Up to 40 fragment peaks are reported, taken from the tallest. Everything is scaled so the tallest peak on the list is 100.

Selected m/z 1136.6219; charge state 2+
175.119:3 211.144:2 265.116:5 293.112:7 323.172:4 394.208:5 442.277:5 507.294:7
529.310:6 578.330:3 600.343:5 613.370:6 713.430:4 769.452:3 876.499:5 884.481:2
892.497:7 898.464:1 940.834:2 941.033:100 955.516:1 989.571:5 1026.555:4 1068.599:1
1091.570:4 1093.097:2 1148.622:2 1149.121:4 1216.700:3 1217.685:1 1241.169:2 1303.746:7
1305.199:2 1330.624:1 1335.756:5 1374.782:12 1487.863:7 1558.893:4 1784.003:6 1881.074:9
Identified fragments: 941.033 [y18++] | 1374.782 [y13] | 1881.074 [y18] | 507.294 [internal-PPQAI] | 293.112 [b2] | 892.497 [y17++] | 1303.746 [y12] | 1487.863 [y14] | 529.310 [y5] | 1784.003 [y17] | 876.499 [y8] | 600.343 [y6] | 265.116 [a2] | 394.208 [internal-PPQA] | 989.571 [y9] | 442.277 [y4] | 713.430 [y7] | 323.172 [internal-PPQ] | 1558.893 [y15] | 175.119 [y1] | 578.330 [internal-PPQAIA] | 1216.700 [y11] | 211.144 [internal-PL] | 898.464 [b8]
Proposed peptide: EYVPPQAIASQVLYLASPLGR
Est. probability: 99%
Mods: none; Formula: C105H166N26O30; Monoisotopic mass: 2271.2263 Da; Share of listed intensity explained: 84%; Bond coverage: 15 of 20; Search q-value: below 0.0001; Protein: Short-chain dehydrogenase/reductase SDR (Pden_3572, A1B7Z6); Protein's organism: Paracoccus denitrificans; Order not shown by the fragments: E1-Y2, P5-Q6, Q11-V12, P18-G20

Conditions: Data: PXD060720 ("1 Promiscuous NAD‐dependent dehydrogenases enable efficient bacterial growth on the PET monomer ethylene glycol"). The sample material stems from Paracoccus denitrificans SD1. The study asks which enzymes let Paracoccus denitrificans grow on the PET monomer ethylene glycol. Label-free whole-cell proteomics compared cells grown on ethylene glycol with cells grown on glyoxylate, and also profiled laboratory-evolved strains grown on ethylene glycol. Recorded for this sample: material: cells. Proteins were subjected to digestion with trypsin. The instrument was Orbitrap Exploris 480, and the fragmentation method was HCD.